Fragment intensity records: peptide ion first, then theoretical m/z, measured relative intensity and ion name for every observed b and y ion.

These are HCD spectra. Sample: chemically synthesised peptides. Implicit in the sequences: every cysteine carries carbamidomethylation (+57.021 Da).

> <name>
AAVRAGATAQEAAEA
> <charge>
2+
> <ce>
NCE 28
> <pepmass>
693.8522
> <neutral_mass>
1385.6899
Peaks
143.081   9 "b2", 219.098   12 "y2"
290.135   10 "y3", 361.172   5 "y4"
385.219   2 "b9 2+", 449.249   18 "b10 2+"
469.288   7 "b5", 490.214   4 "y5"
513.770   100 "b11 2+", 526.310   3 "b6"
549.289   82 "b12 2+", 584.807   24 "b13 2+"
597.347   14 "b7", 618.273   1 "y6"
649.328   9 "b14 2+", 698.394   12 "b8"
769.432   22 "b9", 897.490   27 "b10"
1026.533   29 "b11", 1097.570   31 "b12"
1168.607   36 "b13"

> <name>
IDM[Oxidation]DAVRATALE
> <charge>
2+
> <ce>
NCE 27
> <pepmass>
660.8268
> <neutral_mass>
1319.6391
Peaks
148.060   52 "y1", 229.118   19 "b2"
261.145   71 "y2", 332.182   10 "y3"
376.154   14 "b3", 444.716   10 "b8 2+"
491.181   10 "b4", 495.240   29 "b9 2+"
530.758   43 "b10 2+", 546.771   10 "y10 2+"
562.218   10 "b5", 587.300   14 "b11 2+"
660.367   100 "y6", 759.436   24 "y7"
817.387   10 "b7", 830.473   19 "y8"
888.424   10 "b8", 945.500   43 "y9"
989.472   24 "b9", 1060.509   100 "b10"
1092.535   19 "y10", 1173.593   24 "b11"
1207.562   24 "y11"

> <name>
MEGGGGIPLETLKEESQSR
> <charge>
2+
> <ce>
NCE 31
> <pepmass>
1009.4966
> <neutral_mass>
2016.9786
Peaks
175.119   3 "y1", 261.090   4 "b2"
262.151   2 "y2", 318.112   2 "b3"
375.133   2 "b4", 390.210   2 "y3"
477.242   9 "y4", 489.176   10 "b6"
602.260   8 "b7", 603.802   3 "y10 2+"
606.284   8 "y5", 660.344   2 "y11 2+"
699.313   1 "b8", 708.870   48 "y12 2+"
735.327   12 "y6", 765.412   3 "y13 2+"
793.923   1 "y14 2+", 812.397   1 "b9"
822.434   2 "y15 2+", 850.944   2 "y16 2+"
863.422   12 "y7", 879.455   7 "y17 2+"
941.440   1 "b10", 943.976   2 "y18 2+"
976.506   7 "y8", 1077.553   16 "y9"
1206.596   9 "y10", 1319.680   4 "y11"
1416.733   100 "y12", 1529.817   1 "y13"
1757.903   2 "y17"

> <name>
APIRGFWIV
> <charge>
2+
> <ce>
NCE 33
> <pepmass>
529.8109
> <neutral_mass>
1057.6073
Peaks
118.086   15 "y1", 169.097   2 "b2"
231.170   12 "y2", 414.729   16 "b7 2+"
438.282   5 "b4", 471.271   5 "b8 2+"
495.304   1 "b5", 642.372   17 "b6"
777.441   2 "y6", 828.452   100 "b7"
890.525   4 "y7", 941.536   17 "b8"
987.577   2 "y8"

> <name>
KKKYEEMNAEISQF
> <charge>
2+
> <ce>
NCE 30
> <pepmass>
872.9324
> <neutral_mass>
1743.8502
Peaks
166.086   9 "y1", 257.197   15 "b2"
294.145   32 "y2", 381.177   33 "y3"
385.292   8 "b3", 494.261   6 "y4"
526.266   5 "b8 2+", 548.355   6 "b4"
561.784   25 "b9 2+", 623.304   2 "y5"
626.306   100 "b10 2+", 677.398   12 "b5"
682.848   72 "b11 2+", 694.341   2 "y6"
726.364   43 "b12 2+", 790.393   55 "b13 2+"
806.441   13 "b6", 808.384   1 "y7"
808.885   2 "y13 2+", 937.481   15 "b7"
939.424   1 "y8", 1051.524   13 "b8"
1122.561   18 "b9", 1251.604   42 "b10"
1364.688   31 "b11", 1451.720   7 "b12"

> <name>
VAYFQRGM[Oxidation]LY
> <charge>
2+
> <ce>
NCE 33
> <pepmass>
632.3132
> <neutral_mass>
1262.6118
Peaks
171.113   88 "b2", 182.081   68 "y1"
295.165   59 "y2", 334.176   32 "b3"
411.716   3 "b7 2+", 442.201   1 "y3"
465.729   4 "y7 2+", 481.245   2 "b4"
485.234   6 "b8 2+", 499.222   1 "y4"
547.260   6 "y8 2+", 609.303   2 "b5"
655.323   24 "y5", 765.404   14 "b6"
783.382   71 "y6", 822.426   18 "b7"
930.450   100 "y7", 969.461   31 "b8"
1082.545   6 "b9", 1093.514   74 "y8"
1164.551   35 "y9"

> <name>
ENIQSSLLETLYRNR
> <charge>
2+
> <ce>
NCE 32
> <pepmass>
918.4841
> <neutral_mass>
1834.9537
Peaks
175.119   33 "y1", 244.093   67 "b2"
822.458   33 "y6", 853.963   100 "y14 2+"

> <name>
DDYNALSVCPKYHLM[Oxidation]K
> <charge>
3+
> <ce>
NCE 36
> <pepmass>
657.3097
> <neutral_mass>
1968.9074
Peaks
147.113   13 "y1", 231.061   57 "b2"
294.148   46 "y2", 354.181   6 "y5 2+"
394.124   16 "b3", 407.232   27 "y3"
466.755   9 "y7 2+", 508.167   14 "b4"
544.291   29 "y4", 546.770   40 "y8 2+"
579.205   25 "b5", 596.304   5 "y9 2+"
639.820   50 "y10 2+", 696.362   38 "y11 2+"
707.354   28 "y5", 731.881   22 "y12 2+"
788.902   15 "y13 2+", 932.502   100 "y7"
1092.533   48 "y8", 1191.601   10 "y9"
1278.633   24 "y10"

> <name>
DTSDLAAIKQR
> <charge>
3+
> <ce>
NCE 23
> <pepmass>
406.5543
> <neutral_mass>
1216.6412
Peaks
217.082   11 "b2", 303.178   1 "y2"
308.200   2 "y5 2+", 343.719   5 "y6 2+"
400.261   11 "y7 2+", 431.272   3 "y3"
457.775   16 "y8 2+", 501.291   100 "y9 2+"
544.357   3 "y4", 551.814   4 "y10 2+"
615.394   5 "y5", 686.431   4 "y6"

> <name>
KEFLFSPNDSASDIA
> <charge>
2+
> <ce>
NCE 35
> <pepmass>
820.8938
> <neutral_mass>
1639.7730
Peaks
203.139   84 "y2", 258.145   33 "b2"
405.213   43 "b3", 518.297   43 "b4"
583.280   12 "b10 2+", 665.366   100 "b5"
752.398   87 "b6", 889.390   14 "y9"
963.493   16 "b8", 1078.520   20 "b9"
1165.552   14 "b10", 1236.589   10 "b11"
1438.649   33 "b13"

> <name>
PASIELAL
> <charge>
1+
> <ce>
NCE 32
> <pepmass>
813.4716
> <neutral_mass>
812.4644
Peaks
132.102   1 "y1", 169.097   14 "b2"
203.139   2 "y2", 256.129   45 "b3"
316.223   2 "y3", 369.213   15 "b4"
445.266   1 "y4", 498.256   100 "b5"
611.340   23 "b6", 682.377   11 "b7"

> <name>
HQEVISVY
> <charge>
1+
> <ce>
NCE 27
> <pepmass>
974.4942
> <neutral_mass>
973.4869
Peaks
266.125   57 "b2", 395.167   42 "b3"
494.236   95 "b4", 607.320   100 "b5"
694.352   33 "b6", 793.420   43 "b7"

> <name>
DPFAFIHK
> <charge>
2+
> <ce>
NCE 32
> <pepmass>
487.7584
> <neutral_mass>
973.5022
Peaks
147.113   23 "y1", 213.087   48 "b2"
284.172   81 "y2", 360.155   30 "b3"
381.719   9 "y6 2+", 397.256   21 "y3"
430.245   69 "y7 2+", 431.193   18 "b4"
544.324   50 "y4", 578.261   11 "b5"
615.361   100 "y5", 691.345   6 "b6"
762.430   97 "y6", 859.482   4 "y7"